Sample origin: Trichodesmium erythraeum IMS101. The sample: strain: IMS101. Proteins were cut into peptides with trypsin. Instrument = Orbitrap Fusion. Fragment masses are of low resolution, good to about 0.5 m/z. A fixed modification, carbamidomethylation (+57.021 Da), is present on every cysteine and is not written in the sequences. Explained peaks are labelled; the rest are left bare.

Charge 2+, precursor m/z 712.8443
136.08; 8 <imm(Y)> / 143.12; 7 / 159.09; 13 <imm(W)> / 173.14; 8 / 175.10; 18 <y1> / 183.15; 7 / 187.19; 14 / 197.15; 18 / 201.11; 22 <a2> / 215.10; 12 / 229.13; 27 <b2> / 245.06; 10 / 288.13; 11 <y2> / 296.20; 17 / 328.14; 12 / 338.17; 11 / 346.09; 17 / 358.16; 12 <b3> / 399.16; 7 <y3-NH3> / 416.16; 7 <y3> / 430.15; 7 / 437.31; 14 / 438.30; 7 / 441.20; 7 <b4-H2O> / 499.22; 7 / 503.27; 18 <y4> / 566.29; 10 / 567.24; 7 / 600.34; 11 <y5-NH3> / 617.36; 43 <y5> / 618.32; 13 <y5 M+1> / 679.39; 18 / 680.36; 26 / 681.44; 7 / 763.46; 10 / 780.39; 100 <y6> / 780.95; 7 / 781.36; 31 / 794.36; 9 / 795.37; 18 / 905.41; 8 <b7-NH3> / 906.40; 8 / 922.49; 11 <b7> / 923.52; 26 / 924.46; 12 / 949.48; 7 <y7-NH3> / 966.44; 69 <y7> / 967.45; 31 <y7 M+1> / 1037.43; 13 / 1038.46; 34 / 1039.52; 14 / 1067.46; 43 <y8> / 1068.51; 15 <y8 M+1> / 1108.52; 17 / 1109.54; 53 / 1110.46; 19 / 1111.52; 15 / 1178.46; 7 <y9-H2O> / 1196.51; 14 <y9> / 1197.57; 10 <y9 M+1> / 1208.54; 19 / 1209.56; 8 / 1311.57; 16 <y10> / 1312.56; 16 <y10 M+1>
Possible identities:
#1 IDETWYNSQLR, 0.99
Theoretical neutral mass: 1423.6732 Da; Error: +0.6 ppm; Matched intensity: 51%; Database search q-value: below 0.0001; Protein match: Dynamin N-terminal domain-containing protein (Tery_4018, Q10XI8); Protein positions: 296-306; Protein's organism: Trichodesmium erythraeum; Residues the ladder does not order: none